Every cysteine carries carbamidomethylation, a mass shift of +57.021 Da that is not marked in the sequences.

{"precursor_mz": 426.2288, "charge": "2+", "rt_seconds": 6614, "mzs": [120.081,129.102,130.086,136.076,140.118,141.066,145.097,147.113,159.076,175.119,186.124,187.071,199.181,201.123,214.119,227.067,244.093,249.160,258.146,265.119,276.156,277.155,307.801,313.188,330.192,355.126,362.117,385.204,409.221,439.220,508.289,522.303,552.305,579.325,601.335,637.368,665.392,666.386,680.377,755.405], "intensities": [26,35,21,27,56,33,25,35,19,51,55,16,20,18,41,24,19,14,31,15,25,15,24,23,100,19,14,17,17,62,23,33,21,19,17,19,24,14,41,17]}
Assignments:
439.22	y3+
129.10	y1-H2O+
147.11	y1+
258.15	y2-H2O+
136.08	imm Y
276.16	y2+
665.39	y5+
552.31	y4+
130.09	y1-NH3+
159.08	a2+
187.07	b2+
Best hit: ADLIYEK (confident)
Modifications: none
Monoisotopic mass: 850.4436 Da
Error: -0.7 ppm
Bonds covered: 5 of 6
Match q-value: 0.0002
Neutral mass: 850.443 Da
Stretches of unproven order: A1-D2
Apparently also in the isolation window: TATAVFSR (2+), giving y1+ 175.12, y3+ 409.22, y4+ 508.29, y5+ 579.33, y6+ 680.38

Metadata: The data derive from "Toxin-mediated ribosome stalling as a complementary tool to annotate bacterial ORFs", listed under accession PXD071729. Taxon: Mycobacterium tuberculosis H37Rv. The proteins underwent trypsin digestion. Data acquired on Orbitrap Eclipse.